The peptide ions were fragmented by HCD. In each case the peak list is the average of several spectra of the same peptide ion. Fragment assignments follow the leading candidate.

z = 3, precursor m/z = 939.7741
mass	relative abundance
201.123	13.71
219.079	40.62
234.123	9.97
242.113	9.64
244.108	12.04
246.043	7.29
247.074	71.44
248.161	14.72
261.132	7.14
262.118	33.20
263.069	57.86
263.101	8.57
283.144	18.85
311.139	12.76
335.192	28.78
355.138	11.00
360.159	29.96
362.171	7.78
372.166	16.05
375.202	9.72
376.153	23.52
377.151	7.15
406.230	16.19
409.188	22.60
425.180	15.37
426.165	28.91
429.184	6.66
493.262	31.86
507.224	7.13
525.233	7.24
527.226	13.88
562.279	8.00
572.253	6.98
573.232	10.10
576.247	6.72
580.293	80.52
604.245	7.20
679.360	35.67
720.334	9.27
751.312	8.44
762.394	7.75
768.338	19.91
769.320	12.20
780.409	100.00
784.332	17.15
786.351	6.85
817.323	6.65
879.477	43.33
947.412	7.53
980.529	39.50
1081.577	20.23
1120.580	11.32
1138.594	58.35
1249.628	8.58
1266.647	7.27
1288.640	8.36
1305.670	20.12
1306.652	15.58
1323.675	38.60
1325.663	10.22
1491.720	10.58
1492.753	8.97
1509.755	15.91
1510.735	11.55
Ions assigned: 248.16: y2 | 335.19: y3 | 406.23: y4 | 493.26: y5 | 580.29: y6 | 679.36: y7 | 780.41: y8 | 879.48: y9 | 980.53: y10 | 1081.58: y11 | 1138.59: y12 | 1266.65: y13 | 1323.68: y14 | 1509.76: y15 | 263.07: b2 | 376.15: b3 | 784.33: b6 | 562.28: y6-H2O | 762.39: y8-H2O | 1120.58: y12-H2O | 1249.63: y13-NH3 | 1305.67: y14-H2O | 1306.65: y14-NH3 | 720.33: b6-CH4SO | 201.12: int TV | 234.12: int FN-CO | 244.11: int WG | 262.12: int FN | 263.10: int FD | 283.14: int FY-CO | 311.14: int FY | 362.17: int FDV | 372.17: int WGQ | 375.20: int IFN | 409.19: int FNF | 425.18: int NFY | 426.17: int YFD | 429.18: int WGQG | 525.23: int YFDV | 572.25: int FNFY | 573.23: int FYFD | 377.15: b3 isotope | 1510.74: y15 isotope
Top candidate: DM(ox)IFNFYFDVWGQGTTVTVSSASTK (possible, 50%); else DMIFNFYFDVW(ox)GQGTTVTVSSASTK (possible, 50%)